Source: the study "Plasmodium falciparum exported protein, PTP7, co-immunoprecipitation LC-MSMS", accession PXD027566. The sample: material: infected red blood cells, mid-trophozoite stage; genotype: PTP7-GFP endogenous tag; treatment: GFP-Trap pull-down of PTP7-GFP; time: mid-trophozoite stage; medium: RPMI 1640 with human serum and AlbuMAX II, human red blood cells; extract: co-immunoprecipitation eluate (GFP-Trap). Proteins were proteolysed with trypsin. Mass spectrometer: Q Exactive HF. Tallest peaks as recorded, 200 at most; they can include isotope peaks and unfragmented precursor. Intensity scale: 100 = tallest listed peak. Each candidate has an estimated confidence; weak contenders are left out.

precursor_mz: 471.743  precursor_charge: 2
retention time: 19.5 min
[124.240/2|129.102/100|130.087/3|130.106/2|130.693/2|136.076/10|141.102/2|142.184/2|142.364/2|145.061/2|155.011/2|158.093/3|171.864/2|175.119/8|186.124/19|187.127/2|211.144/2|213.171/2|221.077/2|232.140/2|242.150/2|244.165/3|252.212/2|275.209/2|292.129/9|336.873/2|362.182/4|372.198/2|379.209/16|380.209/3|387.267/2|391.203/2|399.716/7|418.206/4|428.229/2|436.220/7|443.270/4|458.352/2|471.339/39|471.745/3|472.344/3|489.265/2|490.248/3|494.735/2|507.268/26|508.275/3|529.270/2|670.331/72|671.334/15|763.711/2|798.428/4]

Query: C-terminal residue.
Arginine (R).

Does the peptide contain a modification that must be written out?
No reportable modification.

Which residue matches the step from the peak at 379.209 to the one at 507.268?
A residue mass of 128.059, that of glutamine (Q), matches the observed gap of 128.059.

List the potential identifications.
SGKYQFGR (high, 99%)

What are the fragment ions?
136.076: imm. Y, 145.061: b2, 158.093: y1-NH3, 175.119: y1, 186.124: int. GK, 187.127: int. GK M+1, 232.140: y2, 292.129: int. YQ, 362.182: y3-NH3, 379.209: y3, 380.209: y3 M+1, 391.203: y6-NH3++, 399.716: y6++, 418.206: b4-H2O, 428.229: y7++, 436.220: b4, 471.745: precursor++, 507.268: y4, 508.275: y4 M+1, 670.331: y5, 671.334: y5 M+1, 798.428: y6